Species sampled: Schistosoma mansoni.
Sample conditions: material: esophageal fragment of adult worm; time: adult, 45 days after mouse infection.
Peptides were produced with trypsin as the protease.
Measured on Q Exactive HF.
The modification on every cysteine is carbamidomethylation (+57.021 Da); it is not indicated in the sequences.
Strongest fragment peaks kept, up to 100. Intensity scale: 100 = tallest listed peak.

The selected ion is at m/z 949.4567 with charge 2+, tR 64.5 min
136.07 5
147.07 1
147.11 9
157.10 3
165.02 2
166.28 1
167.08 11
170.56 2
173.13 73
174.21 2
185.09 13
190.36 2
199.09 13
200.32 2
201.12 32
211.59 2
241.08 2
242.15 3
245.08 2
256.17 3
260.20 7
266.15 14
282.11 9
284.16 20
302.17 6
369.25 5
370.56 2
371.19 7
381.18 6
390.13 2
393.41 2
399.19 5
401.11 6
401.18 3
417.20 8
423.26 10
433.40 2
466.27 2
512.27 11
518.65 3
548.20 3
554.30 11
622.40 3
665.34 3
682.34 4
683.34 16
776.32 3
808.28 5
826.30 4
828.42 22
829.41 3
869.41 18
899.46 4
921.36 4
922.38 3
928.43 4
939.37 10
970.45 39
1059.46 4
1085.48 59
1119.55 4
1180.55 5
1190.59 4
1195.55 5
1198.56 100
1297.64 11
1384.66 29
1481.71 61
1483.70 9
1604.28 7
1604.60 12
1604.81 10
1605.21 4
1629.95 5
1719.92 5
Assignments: 147.11 y1; 260.20 y2; 423.26 y3; 554.30 y4; 683.34 y5; 869.41 y7; 970.45 y8; 1085.48 y9; 1198.56 y10; 1297.64 y11; 1384.66 y12; 1481.71 y13; 201.12 b2; 302.17 b3; 417.20 b4; 1180.55 y10-H2O; 284.16 b3-H2O; 399.19 b4-H2O; 682.34 b7-H2O; 173.13 a2; 157.10 PS-CO internal; 167.08 PS-H2O internal; 185.09 PS internal; 390.13 EEM internal; 512.27 PSVLD internal; 136.07 Y immonium
Candidate sequences:
1) SLTDPSVLDTGEEMYIK | firm
Elemental formula: C82H132N18O31S
Calculated mass: 1896.9027 Da
Share of listed intensity explained: 71%
Cleavages seen: 14 of 16
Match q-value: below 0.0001
Protein: Putative heat shock protein (A0A3Q0KHG3)
Protein's organism: Schistosoma mansoni
Residues whose order the peaks leave open: S1-L2, G11-E12